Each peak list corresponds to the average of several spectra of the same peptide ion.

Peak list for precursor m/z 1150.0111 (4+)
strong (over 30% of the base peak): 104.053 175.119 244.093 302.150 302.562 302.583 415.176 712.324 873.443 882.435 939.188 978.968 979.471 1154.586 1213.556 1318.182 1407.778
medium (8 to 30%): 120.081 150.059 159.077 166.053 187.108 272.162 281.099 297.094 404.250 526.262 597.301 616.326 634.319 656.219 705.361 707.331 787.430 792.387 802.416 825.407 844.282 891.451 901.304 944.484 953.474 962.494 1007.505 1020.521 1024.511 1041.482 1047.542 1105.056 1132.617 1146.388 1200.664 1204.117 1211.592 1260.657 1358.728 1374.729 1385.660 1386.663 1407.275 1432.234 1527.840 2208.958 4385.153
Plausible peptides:
1. SALQYAASVAGLMITTEC[+57.0215]MVTDLPKN[+0.9840]DAADLGAAGGMGGMGGM[+15.9949]GGMM (0.30)
2. SALQYAASVAGLMITTEC[+57.0215]MVTDLPKN[+0.9840]DAADLGAAGGMGGMGGMGGM[+15.9949]M (0.30)
3. SALQYAASVAGLMITTEC[+57.0215]MVTDLPKN[+0.9840]DAADLGAAGGMGGMGGMGGMM[+15.9949] (0.25)
4. none of these (0.15)
The doubt is over which residue is modified.
Source protein: Chaperonin GroEL (groEL, P0A6F5) | Protein positions: 502-548 | Protein's organism: Escherichia coli
Peaks accounted for (best match): y1 150.059, y2 281.099, y7 656.219, y9 844.282, y10 901.304, y13 1146.388, b2 159.077, b3 272.162, b6 634.319, b7 705.361, b8 792.387, b9 891.451, b10 962.494, b9-H2O 873.443, b10-H2O 944.484, b14-H2O 1358.728, internal-GLM 302.150, imm. M 104.053

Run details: Species sampled: Escherichia coli. Precursor fragmentation: HCD.